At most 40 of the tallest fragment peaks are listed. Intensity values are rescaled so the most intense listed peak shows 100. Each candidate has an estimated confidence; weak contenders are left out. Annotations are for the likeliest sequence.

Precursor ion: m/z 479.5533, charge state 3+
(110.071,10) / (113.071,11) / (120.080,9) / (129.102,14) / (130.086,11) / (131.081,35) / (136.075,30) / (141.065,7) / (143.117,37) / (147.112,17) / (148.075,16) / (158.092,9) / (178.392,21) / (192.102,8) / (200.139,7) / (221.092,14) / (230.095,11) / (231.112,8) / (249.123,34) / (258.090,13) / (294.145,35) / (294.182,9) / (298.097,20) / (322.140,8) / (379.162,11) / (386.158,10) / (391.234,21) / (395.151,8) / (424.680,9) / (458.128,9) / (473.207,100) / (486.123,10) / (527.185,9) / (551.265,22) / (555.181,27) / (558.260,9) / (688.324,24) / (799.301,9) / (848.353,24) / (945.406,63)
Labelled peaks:
147.112: y1 +K
294.182: y2 +F
391.234: y3 +P
551.265: y4 +C[+57.0215]
688.324: y5 +H
848.353: y6 +C[+57.0215]
424.680: y6 2+
945.406: y7 +P
473.207: y7 2+
558.260: y9 2+ +GL
322.140: b2 +[+57.0215]-TY
379.162: b3 +G
129.102: y1-H2O
130.086: y1-NH3
131.081: a1
294.145: a2
221.092: int(YG)
230.095: int(PC[+57.0215]-CO)
258.090: int(PC[+57.0215])
298.097: int(C[+57.0215]H)
395.151: int(PC[+57.0215]H)
458.128: int(C[+57.0215]HC[+57.0215])
555.181: int(PC[+57.0215]HC[+57.0215])
799.301: int(PC[+57.0215]HC[+57.0215]PF)
110.071: imm. H
120.080: imm. F
136.075: imm. Y
Likeliest peptide: [+57.0215]-TYGLPC[+57.0215]HC[+57.0215]PFK [70%]
Observed mass: 1435.638 Da

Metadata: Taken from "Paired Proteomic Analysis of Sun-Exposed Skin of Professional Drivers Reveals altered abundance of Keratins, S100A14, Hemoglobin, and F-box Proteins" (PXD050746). The material is from Homo sapiens. Sample details: material: facial skin (microdermabrasion sample). The proteins were cleaved with trypsin. The instrument in this experiment was Orbitrap Fusion Lumos; ions were fragmented by HCD.